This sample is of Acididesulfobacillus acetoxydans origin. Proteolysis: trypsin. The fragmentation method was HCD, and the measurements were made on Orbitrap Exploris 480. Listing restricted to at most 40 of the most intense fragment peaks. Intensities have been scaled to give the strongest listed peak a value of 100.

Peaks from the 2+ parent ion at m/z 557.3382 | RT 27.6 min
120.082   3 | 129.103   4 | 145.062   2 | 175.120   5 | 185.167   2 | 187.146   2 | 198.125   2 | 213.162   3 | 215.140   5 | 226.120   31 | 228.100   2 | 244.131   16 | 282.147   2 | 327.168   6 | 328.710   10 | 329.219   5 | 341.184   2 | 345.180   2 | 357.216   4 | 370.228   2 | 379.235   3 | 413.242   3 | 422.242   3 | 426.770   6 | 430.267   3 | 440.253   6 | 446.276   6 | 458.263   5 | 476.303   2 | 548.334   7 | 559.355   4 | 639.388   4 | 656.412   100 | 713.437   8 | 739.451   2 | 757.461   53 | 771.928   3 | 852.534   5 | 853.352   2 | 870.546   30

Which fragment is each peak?
175.120,y1 +R
446.276,y4 +GTL
559.355,y5 +L
656.412,y6 +P
328.710,y6^2+
757.461,y7 +T
379.235,y7^2+
870.546,y8 +L
145.062,b2 +GS
244.131,b3 +V
357.216,b4 +L
458.263,b5 +T
639.388,y6-NH3
739.451,y7-H2O
370.228,y7-H2O^2+
852.534,y8-H2O
426.770,y8-H2O^2+
476.303,y9-H2O^2+
226.120,b3-H2O
440.253,b5-H2O
329.219,a4
430.267,a5
548.334,precursor-H2O^2+
185.167,VL-CO internal
187.146,LT-CO internal
213.162,VL internal
215.140,LT internal

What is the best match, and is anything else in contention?
GSVLTPLGTLR [0.99]

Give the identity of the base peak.
The peak at m/z 656.412 is assigned to y6, which represents the last 6 residues (PLGTLR), charge 1+.

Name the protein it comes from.
Glycerol-3-phosphate dehydrogenase (DEACI_1302, A0A8S0W7E1), residues 89 to 99.

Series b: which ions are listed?
b2, b3, b4 and b5.